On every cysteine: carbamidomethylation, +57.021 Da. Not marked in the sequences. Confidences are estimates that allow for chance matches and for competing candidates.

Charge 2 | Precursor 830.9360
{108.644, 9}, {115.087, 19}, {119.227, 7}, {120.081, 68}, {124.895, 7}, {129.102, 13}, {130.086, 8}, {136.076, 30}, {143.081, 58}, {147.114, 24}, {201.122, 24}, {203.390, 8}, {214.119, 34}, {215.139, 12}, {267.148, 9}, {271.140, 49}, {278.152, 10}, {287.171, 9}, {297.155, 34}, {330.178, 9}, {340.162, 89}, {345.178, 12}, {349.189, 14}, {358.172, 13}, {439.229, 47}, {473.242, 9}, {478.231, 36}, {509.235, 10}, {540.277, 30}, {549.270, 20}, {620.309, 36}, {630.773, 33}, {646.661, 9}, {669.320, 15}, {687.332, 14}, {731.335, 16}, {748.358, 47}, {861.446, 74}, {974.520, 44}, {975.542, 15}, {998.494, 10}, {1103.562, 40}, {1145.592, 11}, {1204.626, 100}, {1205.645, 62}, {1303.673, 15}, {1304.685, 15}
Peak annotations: a1+ (115.087) | y1-H2O+ (129.102) | y1-NH3+ (130.086) | b1+ (143.081) | y1+ (147.114) | int(VT) (201.122) | b2+ (214.119) | b3+ (271.140) | y2+ (278.152) | a4+ (330.178) | b4-H2O+ (340.162) | int(GSVT) (345.178) | y3+ (349.189) | b4+ (358.172) | b5-H2O+ (439.229) | y4+ (478.231) | b6-H2O+ (540.277) | y5+ (549.270) | y6+ (620.309) | b7-H2O+ (669.320) | b7+ (687.332) | y7-NH3+ (731.335) | y7+ (748.358) | y8+ (861.446) | y9+ (974.520) | y10+ (1103.562) | y11+ (1204.626) | y12+ (1303.673) | y12+ M+1 (1304.685)
Rank 1: [+43.0058]-VAGSVTELIQAAEAMK
Assignment confidence: 0.99
Mods: carbamylation on the N-terminus | Chemical formula: C70H121N19O25S | Cleavages seen: 15 of 15 | Protein match: Talin-1 (TLN1, Q9Y490)

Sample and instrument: Taxonomy: Homo sapiens. Protease used: trypsin. The technique used to fragment the peptides was HCD.